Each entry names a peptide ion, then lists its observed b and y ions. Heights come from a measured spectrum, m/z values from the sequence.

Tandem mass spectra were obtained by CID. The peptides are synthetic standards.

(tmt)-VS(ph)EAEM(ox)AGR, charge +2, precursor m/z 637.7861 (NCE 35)
232.140  10 [y2], 290.131  2 [y5++], 303.178  16 [y3], 329.239  40 [b1], 390.171  6 [y7++]
450.213  92 [y4], 496.237  32 [b2], 625.280  38 [b3], 650.293  44 [y6], 696.317  30 [b4]
779.335  100 [y7], 825.359  52 [b5], 946.334  20 [y8], 972.395  12 [b6], 1043.432  13 [b7]
1100.453  20 [b8]

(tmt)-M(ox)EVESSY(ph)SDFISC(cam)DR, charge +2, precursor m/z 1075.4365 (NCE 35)
377.206  7 [b1], 450.177  6 [y3], 506.248  7 [b2], 537.209  25 [y4], 605.317  10 [b3]
650.293  12 [y5], 665.245  7 [y10++], 734.359  21 [b4], 797.361  100 [y6], 821.391  6 [b5]
822.816  2 [y13++], 887.337  3 [y14++], 908.423  6 [b6], 912.388  4 [y7], 999.420  20 [y8]
1151.453  4 [b7], 1238.485  3 [b8], 1242.450  3 [y9], 1329.482  12 [y10], 1353.512  42 [b9]
1416.514  33 [y11], 1500.580  6 [b10], 1545.556  29 [y12], 1613.664  14 [b11], 1644.625  10 [y13]
1773.667  6 [y14], 1975.754  11 [b14]

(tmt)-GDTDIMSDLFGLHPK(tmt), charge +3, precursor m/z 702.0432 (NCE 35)
305.697  10 [y3++], 362.239  1 [y4++], 376.276  14 [y1], 390.750  5 [y5++], 402.219  3 [b2]
464.284  6 [y6++], 473.328  100 [y2], 503.266  1 [b3], 520.826  15 [y7++], 578.340  1 [y8++]
610.387  18 [y3], 618.293  10 [b4], 621.856  3 [y9++], 687.376  13 [y10++], 723.471  3 [y4]
731.377  13 [b5], 743.918  8 [y11++], 780.493  16 [y5], 801.432  1 [y12++], 816.400  55 [b13++]
851.955  3 [y13++], 862.418  8 [b6], 864.927  3 [b14++], 927.561  5 [y6], 949.450  1 [b7]
1064.477  21 [b8], 1155.672  1 [y8], 1177.561  8 [b9], 1324.629  5 [b10], 1381.651  5 [b11]
1494.735  16 [b12]

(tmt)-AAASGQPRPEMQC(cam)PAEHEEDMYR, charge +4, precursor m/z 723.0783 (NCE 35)
301.207  1 [b1], 338.182  1 [y2], 372.244  2 [b2], 443.282  3 [b3], 469.223  20 [y3]
479.524  2 [y11+++], 484.777  6 [b8++], 490.201  13 [y7++], 530.314  3 [b4], 533.304  2 [b9++]
565.890  2 [y13+++], 584.250  8 [y4], 587.335  3 [b5], 590.240  4 [y9++], 597.825  11 [b10++]
608.904  2 [y14+++], 638.767  8 [y10++], 641.255  3 [y15+++], 683.326  16 [b17+++], 693.289  6 [y16+++]
713.292  22 [y5], 715.394  6 [b6], 726.340  2 [b18+++], 727.375  8 [b12++], 768.326  2 [y18+++]
769.355  11 [b19+++], 782.811  1 [y12++], 807.697  100 [b20+++], 812.446  1 [b7], 842.335  26 [y6]
848.332  4 [y13++], 851.377  6 [b21+++], 855.916  2 [b14++], 891.435  21 [b15++], 905.732  8 [b22+++]
912.853  5 [y14++], 955.956  26 [b16++], 961.379  7 [y15++], 968.547  1 [b8], 979.394  19 [y7]
1108.436  8 [y8], 1179.474  2 [y9], 1180.496  2 [y19++], 1276.526  7 [y10]

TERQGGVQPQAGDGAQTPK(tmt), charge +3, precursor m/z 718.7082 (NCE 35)
237.168  1 [y2++], 351.721  1 [y4++], 376.276  7 [y1], 387.199  1 [b3], 415.750  1 [y6++]
473.328  83 [y2], 501.775  3 [y8++], 515.257  2 [b4], 537.293  2 [y9++], 541.273  2 [b10++]
572.279  3 [b5], 574.376  32 [y3], 576.791  15 [b11++], 601.322  2 [y10++], 605.302  13 [b12++]
629.300  4 [b6], 649.849  100 [y11++], 662.816  15 [b13++], 691.326  12 [b14++], 702.435  21 [y4]
726.845  6 [b15++], 728.369  17 [b7], 773.472  5 [y5], 790.874  43 [b16++], 791.923  5 [y14++]
830.493  11 [y6], 841.398  85 [b17++], 856.427  71 [b8], 884.463  2 [y16++], 889.924  2 [b18++]
945.520  2 [y7], 962.514  2 [y17++], 1002.542  9 [y8], 1073.579  2 [y9], 1081.538  4 [b10]
1152.576  6 [b11], 1324.624  4 [b13], 1452.683  3 [b15]

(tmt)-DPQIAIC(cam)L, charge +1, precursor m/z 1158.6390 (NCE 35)
345.197  11 [b1], 442.250  2 [b2], 570.308  30 [b3], 683.393  54 [b4], 754.430  100 [b5]
814.449  19 [y7], 867.514  79 [b6], 1027.544  30 [b7]

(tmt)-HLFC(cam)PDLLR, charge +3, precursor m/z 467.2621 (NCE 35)
175.119  5 [y1], 240.660  3 [b2++], 288.203  2 [y2], 307.187  30 [y5++], 314.194  18 [b3++]
367.229  11 [b1], 387.202  30 [y6++], 394.210  100 [b4++], 401.287  9 [y3], 442.736  1 [b5++]
460.737  8 [y7++], 480.313  18 [b2], 500.250  8 [b6++], 516.314  6 [y4], 517.279  4 [y8++]
556.792  3 [b7++], 613.367  95 [y5], 627.382  28 [b3], 773.397  20 [y6], 787.412  10 [b4]
920.466  2 [y7]

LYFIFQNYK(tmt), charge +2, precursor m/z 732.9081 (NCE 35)
277.155  16 [b2], 376.276  64 [y1], 391.224  2 [y4++], 424.223  40 [b3], 464.758  13 [y5++]
521.300  10 [y6++], 537.307  18 [b4], 539.339  49 [y2], 594.834  59 [y7++], 653.382  69 [y3]
676.366  55 [y8++], 684.376  26 [b5], 781.441  59 [y4], 812.434  20 [b6], 926.477  13 [b7]
928.509  100 [y5], 1041.593  27 [y6], 1089.540  16 [b8], 1188.661  6 [y7]

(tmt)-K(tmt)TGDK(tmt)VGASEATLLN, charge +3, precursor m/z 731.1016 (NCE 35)
430.766  9 [b4++], 609.395  3 [b5++], 658.929  3 [b6++], 666.390  2 [y11++], 687.440  100 [b7++]
688.476  2 [b2], 722.958  9 [b8++], 723.904  2 [y12++], 766.474  1 [b9++], 830.995  4 [b10++]
866.514  8 [b11++], 917.038  16 [b12++], 973.580  29 [b13++], 974.515  12 [y10], 1030.122  10 [b14++]

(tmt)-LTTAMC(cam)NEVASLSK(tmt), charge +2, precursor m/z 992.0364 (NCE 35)
343.254  29 [b1], 376.276  31 [y1], 444.302  29 [b2], 463.308  60 [y2], 545.350  37 [b3]
576.392  31 [y3], 616.387  71 [b4], 618.826  1 [y9++], 663.424  75 [y4], 719.865  8 [y11++]
734.461  100 [y5], 747.427  53 [b5], 820.913  2 [y13++], 833.529  62 [y6], 907.458  34 [b6]
962.572  24 [y7], 1021.501  23 [b7], 1076.615  37 [y8], 1150.543  77 [b8], 1236.646  73 [y9]
1249.612  78 [b9], 1320.649  68 [b10], 1367.686  69 [y10], 1407.681  31 [b11], 1438.723  47 [y11]
1520.765  14 [b12], 1539.771  41 [y12], 1607.797  25 [b13], 1640.818  71 [y13]

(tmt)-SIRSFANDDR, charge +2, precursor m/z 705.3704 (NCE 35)
290.146  46 [y2], 317.202  1 [b1], 430.286  1 [b2], 490.731  1 [y8++], 503.288  2 [b7++]
547.273  3 [y9++], 560.801  7 [b8++], 586.387  7 [b3], 590.253  3 [y5], 618.315  38 [b9++]
673.419  60 [b4], 737.321  3 [y6], 820.488  1 [b5], 824.353  5 [y7], 891.525  1 [b6]
1005.568  4 [b7], 1120.595  100 [b8], 1235.622  49 [b9]

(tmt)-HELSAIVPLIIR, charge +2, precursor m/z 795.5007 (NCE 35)
288.203  2 [y2], 367.229  25 [b1], 401.287  1 [y3], 440.758  4 [b6++], 447.810  2 [y8++]
490.292  5 [b7++], 491.326  3 [y9++], 496.272  36 [b2], 514.371  1 [y4], 538.819  4 [b8++]
595.361  5 [b9++], 609.356  27 [b3], 611.424  34 [y5], 612.390  9 [y11++], 651.903  3 [b10++]
696.388  19 [b4], 708.445  3 [b11++], 710.492  27 [y6], 767.425  100 [b5], 823.576  21 [y7]
880.509  37 [b6], 894.614  22 [y8], 979.577  59 [b7], 981.646  58 [y9], 1076.630  2 [b8]
1094.730  65 [y10], 1189.714  5 [b9], 1223.772  48 [y11], 1302.798  5 [b10], 1415.882  8 [b11]

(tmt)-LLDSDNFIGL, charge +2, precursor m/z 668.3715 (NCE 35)
302.207  17 [y3], 456.338  4 [b2], 571.365  4 [b3], 887.467  17 [b6], 1034.536  100 [b7]
1147.620  12 [b8], 1204.641  8 [b9]

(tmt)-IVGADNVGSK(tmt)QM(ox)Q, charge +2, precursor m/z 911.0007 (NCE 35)
343.254  24 [b1], 422.170  1 [y3], 442.323  24 [b2], 499.344  11 [b3], 570.381  13 [b4]
685.408  100 [b5], 690.343  1 [y11++], 700.419  24 [b10++], 739.877  4 [y12++], 764.448  32 [b11++]
779.428  5 [y4], 799.451  21 [b6], 837.966  42 [b12++], 866.460  8 [y5], 898.520  17 [b7]
923.482  20 [y6], 955.541  7 [b8], 1022.550  8 [y7], 1042.573  5 [b9], 1136.593  56 [y8]
1251.620  8 [y9], 1322.657  4 [y10], 1379.679  18 [y11], 1399.831  5 [b10], 1478.747  19 [y12]
1527.890  5 [b11]